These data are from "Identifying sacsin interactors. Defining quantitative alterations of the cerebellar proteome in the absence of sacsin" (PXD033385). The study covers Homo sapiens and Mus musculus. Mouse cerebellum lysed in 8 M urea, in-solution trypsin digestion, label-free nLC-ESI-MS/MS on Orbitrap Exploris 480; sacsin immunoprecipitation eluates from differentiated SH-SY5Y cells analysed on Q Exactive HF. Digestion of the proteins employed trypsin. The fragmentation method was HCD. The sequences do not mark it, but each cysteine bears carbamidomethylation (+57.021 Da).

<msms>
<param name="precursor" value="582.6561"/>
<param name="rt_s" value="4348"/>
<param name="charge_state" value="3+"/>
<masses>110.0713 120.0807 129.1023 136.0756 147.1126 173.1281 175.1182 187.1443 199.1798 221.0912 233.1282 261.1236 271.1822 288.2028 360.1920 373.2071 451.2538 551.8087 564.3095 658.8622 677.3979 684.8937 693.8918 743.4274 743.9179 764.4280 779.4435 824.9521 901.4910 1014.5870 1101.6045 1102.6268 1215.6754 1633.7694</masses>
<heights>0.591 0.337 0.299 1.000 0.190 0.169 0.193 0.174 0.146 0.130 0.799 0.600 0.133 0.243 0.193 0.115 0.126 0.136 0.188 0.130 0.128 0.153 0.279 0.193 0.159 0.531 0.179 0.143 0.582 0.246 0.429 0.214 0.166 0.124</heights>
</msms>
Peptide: PYVATLSLHSLFELR
Confidence: firm, 99%
Chemical formula: C82H128N20O22 | Error: -2.7 ppm | Share of listed intensity explained: 75% | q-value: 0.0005 | Measured neutral mass: 1744.946 Da
Peak annotations: 175.1182 -> y1, 288.2028 -> y2, 564.3095 -> y4, 677.3979 -> y5, 764.4280 -> y6, 901.4910 -> y7, 451.2538 -> y7^2, 1014.5870 -> y8, 1101.6045 -> y9, 693.8918 -> y12^2, 743.4274 -> y13^2, 824.9521 -> y14^2, 261.1236 -> b2, 360.1920 -> b3, 684.8937 -> y12-H2O^2, 233.1282 -> a2, 373.2071 -> internal ATLS, 110.0713 -> H immonium, 120.0807 -> F immonium, 136.0756 -> Y immonium